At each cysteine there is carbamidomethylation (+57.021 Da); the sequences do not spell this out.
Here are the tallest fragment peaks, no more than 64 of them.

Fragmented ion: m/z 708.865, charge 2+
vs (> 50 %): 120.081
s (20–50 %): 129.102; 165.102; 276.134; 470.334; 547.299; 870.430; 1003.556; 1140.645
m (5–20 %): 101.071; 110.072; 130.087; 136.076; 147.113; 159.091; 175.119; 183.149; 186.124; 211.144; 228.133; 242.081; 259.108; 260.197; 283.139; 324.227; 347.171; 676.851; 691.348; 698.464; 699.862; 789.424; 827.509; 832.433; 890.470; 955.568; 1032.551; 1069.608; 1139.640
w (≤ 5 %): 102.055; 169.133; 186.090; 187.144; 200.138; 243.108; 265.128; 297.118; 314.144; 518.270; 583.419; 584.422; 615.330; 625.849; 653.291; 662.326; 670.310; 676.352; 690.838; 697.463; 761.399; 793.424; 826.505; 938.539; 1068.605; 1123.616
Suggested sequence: [Formyl]-RAESLAVDWVSR - very low, 35%
Observed mass: 1415.715 Da
Fragment ions: 102.06: immonium E; 159.09: immonium W; 175.12: y1; 547.30: y4; 662.33: y5; 699.86: parent-H2O 2+; 761.40: y6; 832.43: y7; 870.43: b8; 1032.55: y9

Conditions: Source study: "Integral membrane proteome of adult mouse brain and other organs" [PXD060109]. The sample was taken from Mus musculus. The digest was prepared with trypsin.